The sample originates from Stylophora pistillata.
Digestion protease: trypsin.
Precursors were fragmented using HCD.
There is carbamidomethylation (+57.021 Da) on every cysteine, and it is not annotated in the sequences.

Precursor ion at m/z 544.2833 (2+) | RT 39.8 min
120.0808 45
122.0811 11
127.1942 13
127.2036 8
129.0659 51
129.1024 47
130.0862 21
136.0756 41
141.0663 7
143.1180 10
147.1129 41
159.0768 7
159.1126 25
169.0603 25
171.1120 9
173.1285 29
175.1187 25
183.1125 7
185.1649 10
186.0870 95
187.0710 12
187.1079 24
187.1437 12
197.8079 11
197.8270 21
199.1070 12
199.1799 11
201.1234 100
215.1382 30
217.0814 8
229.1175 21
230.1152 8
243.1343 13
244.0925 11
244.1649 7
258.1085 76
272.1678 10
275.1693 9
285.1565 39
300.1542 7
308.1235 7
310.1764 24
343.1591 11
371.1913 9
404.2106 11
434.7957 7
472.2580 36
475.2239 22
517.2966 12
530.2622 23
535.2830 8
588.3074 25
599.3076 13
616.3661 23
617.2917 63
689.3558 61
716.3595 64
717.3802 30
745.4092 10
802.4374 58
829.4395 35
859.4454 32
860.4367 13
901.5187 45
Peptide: DINEVIEAGK [near certain, 98%]
Molecular formula: C46H78N12O18 | Error: -3.4 ppm | From protein: Large ribosomal subunit protein P2 (rpp-2, A0A2B4S384) | Protein's organism: Stylophora pistillata
Peak labels:
y(1) 147.1129
y(3) 275.1693
y(4) 404.2106
y(5) 517.2966
y(6) 616.3661
y(7) 745.4092
y(8) 859.4454
b(2) 229.1175
b(3) 343.1591
y(1)-H2O 129.1024
y(1)-NH3 130.0862
y(2)-NH3 187.1079
a(2) 201.1234
precursor-H2O++ 535.2830
Probable co-eluting peptide: AGEIVSGYYK [z=2] - b(2) 129.0659, b(3) 258.1085, y(2) 310.1764, b(4) 371.1913, y(4) 530.2622, y(5) 617.2917, y(6) 716.3595, y(7) 829.4395